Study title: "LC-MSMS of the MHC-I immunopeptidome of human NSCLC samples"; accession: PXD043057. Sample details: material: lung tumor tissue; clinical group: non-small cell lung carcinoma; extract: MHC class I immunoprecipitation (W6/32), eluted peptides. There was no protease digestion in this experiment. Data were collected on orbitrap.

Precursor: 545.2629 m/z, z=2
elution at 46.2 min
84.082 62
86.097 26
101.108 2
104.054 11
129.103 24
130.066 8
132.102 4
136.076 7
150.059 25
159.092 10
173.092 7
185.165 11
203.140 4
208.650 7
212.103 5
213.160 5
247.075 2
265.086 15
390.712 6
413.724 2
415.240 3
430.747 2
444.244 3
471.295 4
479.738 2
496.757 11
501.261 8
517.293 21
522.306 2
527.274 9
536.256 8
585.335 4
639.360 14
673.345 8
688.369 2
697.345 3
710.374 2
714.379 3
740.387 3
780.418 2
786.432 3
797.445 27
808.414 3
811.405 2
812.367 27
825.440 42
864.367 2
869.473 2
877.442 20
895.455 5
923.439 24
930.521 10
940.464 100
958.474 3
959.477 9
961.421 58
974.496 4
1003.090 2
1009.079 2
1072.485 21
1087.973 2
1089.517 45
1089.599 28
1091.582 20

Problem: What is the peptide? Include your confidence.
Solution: KPREGAWDM
Confidence: firm

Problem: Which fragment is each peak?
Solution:
imm K-NH3 84.08
a1 101.11
imm M 104.05
y1 150.06
imm W 159.09
y2-H2O 247.08
y2 265.09
prec-H2O++ 536.26
b6 639.36
PREGAW internal 697.35
a7 797.45
b7-NH3 808.41
b7 825.44
y7 864.37
b8-NH3 923.44
b8 940.46
y8 961.42
prec 1089.52
Probable co-eluting peptide: VLYENPNLK [z=2] - b2 213.16, y4 471.30, y5 585.34, y6 714.38, y7 877.44